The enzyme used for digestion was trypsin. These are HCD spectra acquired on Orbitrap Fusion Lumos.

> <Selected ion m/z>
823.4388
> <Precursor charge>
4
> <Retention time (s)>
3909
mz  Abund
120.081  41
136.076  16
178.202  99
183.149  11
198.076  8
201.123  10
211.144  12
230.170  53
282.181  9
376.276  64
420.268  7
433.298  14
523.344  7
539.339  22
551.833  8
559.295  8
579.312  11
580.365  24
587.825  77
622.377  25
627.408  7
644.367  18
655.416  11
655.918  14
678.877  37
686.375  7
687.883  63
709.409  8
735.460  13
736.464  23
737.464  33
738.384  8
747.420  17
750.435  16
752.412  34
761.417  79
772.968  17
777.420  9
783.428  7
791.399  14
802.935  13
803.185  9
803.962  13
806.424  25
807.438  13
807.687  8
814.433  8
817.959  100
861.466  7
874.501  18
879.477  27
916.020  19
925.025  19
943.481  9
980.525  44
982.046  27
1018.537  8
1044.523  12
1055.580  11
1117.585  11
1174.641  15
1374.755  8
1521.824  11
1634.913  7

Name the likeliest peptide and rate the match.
{"RK(tmt)PVEGYDISFLITNFHTEQM(ox)YK(tmt)": "firm, 99%"}

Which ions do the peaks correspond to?
mz,ion
817.959,b12++
761.417,b11++
587.825,b8++
376.276,y1+
687.883,b10++
230.170,tag ion
980.525,y6-CH4SO+
120.081,F immonium
678.877,b10-H2O++
752.412,b11-H2O++
879.477,y5-CH4SO+
982.046,b15++
622.377,y3-CH4SO+
539.339,y2+
916.020,b14-H2O++
925.025,b14++
644.367,b9++
874.501,b13++
136.076,Y immonium
750.435,y4-CH4SO+
1174.641,b8+
807.438,parent-CH4SO++++
1044.523,y6+
1117.585,y7-CH4SO+
579.312,b8-NH3++
1521.824,b11+
1055.580,b16++
201.123,internal-IS
943.481,y5+
1374.755,b10+
807.687,parent-CH4SO++++ iso1
814.433,y4+
783.428,b18+++
420.268,b5++
686.375,y3+
1634.913,b12+